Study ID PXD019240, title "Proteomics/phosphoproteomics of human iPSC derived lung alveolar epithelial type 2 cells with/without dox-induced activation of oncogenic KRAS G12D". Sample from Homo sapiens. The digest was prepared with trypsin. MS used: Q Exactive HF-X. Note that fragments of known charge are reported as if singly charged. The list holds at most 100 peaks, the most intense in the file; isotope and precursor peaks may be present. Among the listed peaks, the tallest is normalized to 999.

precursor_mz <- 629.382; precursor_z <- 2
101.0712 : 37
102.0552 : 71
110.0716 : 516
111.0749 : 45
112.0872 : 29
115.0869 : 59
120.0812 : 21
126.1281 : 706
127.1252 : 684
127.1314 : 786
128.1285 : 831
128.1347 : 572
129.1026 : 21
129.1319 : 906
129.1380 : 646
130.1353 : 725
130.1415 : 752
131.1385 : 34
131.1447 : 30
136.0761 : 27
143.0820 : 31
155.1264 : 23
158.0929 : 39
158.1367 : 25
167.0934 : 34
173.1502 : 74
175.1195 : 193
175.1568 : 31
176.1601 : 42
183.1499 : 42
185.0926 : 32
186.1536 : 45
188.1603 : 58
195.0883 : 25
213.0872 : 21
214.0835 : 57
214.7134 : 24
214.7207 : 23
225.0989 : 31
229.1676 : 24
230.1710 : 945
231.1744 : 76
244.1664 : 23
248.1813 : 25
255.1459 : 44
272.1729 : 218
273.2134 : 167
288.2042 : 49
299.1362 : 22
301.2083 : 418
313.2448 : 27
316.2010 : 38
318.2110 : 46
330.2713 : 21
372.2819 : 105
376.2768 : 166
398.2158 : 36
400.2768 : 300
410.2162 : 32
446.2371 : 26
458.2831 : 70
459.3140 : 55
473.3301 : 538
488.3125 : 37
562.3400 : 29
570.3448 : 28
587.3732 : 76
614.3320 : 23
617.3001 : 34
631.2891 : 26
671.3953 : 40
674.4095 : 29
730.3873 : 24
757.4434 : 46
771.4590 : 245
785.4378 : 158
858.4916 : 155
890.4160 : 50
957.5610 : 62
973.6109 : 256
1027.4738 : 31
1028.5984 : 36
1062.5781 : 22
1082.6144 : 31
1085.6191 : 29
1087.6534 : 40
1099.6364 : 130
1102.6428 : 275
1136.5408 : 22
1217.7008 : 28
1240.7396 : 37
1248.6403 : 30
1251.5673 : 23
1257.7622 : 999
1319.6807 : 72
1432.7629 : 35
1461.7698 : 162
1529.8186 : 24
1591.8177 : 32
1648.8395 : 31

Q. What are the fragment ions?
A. 376.2768 = y1 +K[TMT6plex], 473.3301 = y2 +P, 587.3732 = y3 +N, 674.4095 = y4 +S, 771.4590 = y5 +P, 858.4916 = y6 +S, 957.5610 = y7 +V, 301.2083 = b1 +[TMT6plex]-A, 400.2768 = b2 +V, 671.3953 = b5 +SPS, 785.4378 = b6 +N, 570.3448 = y3-17, 273.2134 = a1, 372.2819 = a2, 459.3140 = a3, 757.4434 = a6, 1257.7622 = precursor, 299.1362 = PSN internal, 230.1710 = whole tag, 126.1281 = reporter, 127.1252 = reporter, 127.1314 = reporter, 128.1285 = reporter, 128.1347 = reporter, 129.1319 = reporter, 129.1380 = reporter, 130.1353 = reporter, 130.1415 = reporter, 131.1385 = reporter, 131.1447 = reporter, 231.1744 = whole tag 13C

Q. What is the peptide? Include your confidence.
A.
* [TMT6plex]-AVSPSNPK[TMT6plex] 0.99

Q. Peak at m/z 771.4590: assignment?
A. That peak, m/z 771.4590, is y5: the last 5 residues (PSNPK), charge 1+.

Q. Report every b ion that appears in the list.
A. b1, b2, b5 and b6.